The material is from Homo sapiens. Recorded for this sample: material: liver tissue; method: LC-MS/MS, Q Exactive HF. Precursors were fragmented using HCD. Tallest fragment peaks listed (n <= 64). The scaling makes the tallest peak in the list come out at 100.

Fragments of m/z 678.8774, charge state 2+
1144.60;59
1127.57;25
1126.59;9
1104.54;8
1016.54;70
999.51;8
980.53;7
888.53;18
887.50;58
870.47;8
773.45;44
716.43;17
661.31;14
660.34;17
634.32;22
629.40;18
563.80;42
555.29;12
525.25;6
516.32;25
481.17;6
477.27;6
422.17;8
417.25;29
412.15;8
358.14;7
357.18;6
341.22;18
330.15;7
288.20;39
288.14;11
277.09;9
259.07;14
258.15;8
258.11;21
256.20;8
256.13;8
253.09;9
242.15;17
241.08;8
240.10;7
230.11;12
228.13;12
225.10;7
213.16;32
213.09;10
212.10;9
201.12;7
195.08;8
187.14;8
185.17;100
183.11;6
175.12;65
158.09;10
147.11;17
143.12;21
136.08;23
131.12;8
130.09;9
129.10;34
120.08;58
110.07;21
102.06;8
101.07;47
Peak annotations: 185.17 (a2); 1016.54 (y9); 175.12 (y1); 1144.60 (y10); 887.50 (y8); 101.07 (Q immonium); 773.45 (y7); 563.80 (y10-H2O(2+)); 288.20 (y2); 213.16 (b2); 417.25 (y3); 1127.57 (y10-NH3); 516.32 (y4); 258.11 (internal-QE); 629.40 (y5); 341.22 (b3); 716.43 (y6); 242.15 (internal-IQ); 230.11 (internal-QE-CO); 158.09 (y1-NH3); 1126.59 (y10-H2O); 870.47 (y8-NH3); 102.06 (E immonium); 999.51 (y9-NH3); 258.15 (internal-GSL); 201.12 (internal-SL); 240.10 (internal-QE-H2O); 183.11 (internal-SL-H2O)
Peptide: VIQENGSLVEIR
Confidence: 0.99
Mods: none
Molecular formula: C58H101N17O20
Monoisotopic mass: 1355.7409 Da
Precursor error: -0.5 ppm
Intensity explained: 64%
Backbone bonds with an ion: 10 of 11
From protein: Large ribosomal subunit protein uL6 (RPL9, P32969)
Taxon: Homo sapiens
Measured neutral mass: 1355.740 Da